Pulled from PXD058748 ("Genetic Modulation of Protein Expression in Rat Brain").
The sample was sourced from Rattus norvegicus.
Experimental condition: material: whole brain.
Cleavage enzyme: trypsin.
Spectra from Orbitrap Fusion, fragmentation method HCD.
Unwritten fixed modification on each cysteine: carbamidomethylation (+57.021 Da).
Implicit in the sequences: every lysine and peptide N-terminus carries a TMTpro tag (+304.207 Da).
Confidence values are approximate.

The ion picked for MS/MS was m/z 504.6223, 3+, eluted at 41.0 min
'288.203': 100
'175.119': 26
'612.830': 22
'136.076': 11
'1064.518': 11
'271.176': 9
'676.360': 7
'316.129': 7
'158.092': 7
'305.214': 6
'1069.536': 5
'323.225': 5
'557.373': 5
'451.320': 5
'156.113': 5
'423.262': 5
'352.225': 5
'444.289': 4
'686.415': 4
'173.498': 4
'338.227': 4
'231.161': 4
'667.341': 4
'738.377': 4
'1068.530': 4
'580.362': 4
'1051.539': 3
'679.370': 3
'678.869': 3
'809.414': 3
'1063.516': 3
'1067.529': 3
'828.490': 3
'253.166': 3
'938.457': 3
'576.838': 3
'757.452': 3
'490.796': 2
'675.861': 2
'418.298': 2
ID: RLEAAYTDLR (very high, 99%)
PTMs: only the fixed ones
Formula: C60[13C]7H111N17[15N]2O20
Precursor mass error: +1.5 ppm
Bonds covered: 7 of 9
Observed mass: 1510.845 Da
Assigned peaks:
136.076 imm(Y)
158.092 y1-NH3
175.119 y1
231.161 b1^2+
271.176 y2-NH3
288.203 y2
305.214 tag ion
352.225 b3^2+
423.262 b5^2+
557.373 b2-NH3
612.830 b8^2+
667.341 y5
686.415 b3-NH3
738.377 y6
757.452 b4-NH3
809.414 y7
828.490 b5-NH3
938.457 y8
1051.539 y9